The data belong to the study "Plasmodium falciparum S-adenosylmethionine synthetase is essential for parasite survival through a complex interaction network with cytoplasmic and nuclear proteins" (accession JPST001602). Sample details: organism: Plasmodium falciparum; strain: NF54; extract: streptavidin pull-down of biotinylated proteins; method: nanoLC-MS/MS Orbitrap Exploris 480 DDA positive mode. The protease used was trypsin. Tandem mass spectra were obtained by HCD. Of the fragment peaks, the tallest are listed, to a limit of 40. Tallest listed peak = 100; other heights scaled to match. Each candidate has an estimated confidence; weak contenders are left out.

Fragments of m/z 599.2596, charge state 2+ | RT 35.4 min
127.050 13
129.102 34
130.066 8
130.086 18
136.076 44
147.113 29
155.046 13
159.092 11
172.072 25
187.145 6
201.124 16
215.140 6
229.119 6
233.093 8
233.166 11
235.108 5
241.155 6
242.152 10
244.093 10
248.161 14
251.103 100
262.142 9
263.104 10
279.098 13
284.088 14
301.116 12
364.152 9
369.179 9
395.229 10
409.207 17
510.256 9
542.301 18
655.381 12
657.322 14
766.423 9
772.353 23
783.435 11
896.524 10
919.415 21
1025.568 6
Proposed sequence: DYFDFTFDK - secure
Chemical formula: C58H72N10O18
Theoretical neutral mass: 1196.5026 Da
Precursor error: +1.7 ppm
Cleavages seen: 7 of 8
Fragment matches:
127.050 13 ?
129.102 34 y1-H2O
130.066 8 ?
130.086 18 y1-NH3
136.076 44 imm(Y)
147.113 29 y1
155.046 13 ?
159.092 11 ?
172.072 25 ?
187.145 6 ?
201.124 16 ?
215.140 6 ?
229.119 6 ?
233.093 8 ?
233.166 11 ?
235.108 5 FD-CO internal
241.155 6 ?
242.152 10 ?
244.093 10 ?
248.161 14 ?
251.103 100 a2
262.142 9 y2
263.104 10 FD internal
279.098 13 b2
284.088 14 ?
301.116 12 ?
364.152 9 DFT internal
369.179 9 ?
395.229 10 ?
409.207 17 y3
510.256 9 y4
542.301 18 ?
655.381 12 ?
657.322 14 y5
766.423 9 ?
772.353 23 y6
783.435 11 ?
896.524 10 ?
919.415 21 y7
1025.568 6 ?
Likely also present: GNELQIFFTK (2+), giving 172.072 b2; 248.161 y2; 301.116 b3; 395.229 y3; 542.301 y4; 655.381 y5; 783.435 y6; 896.524 y7; 1025.568 y8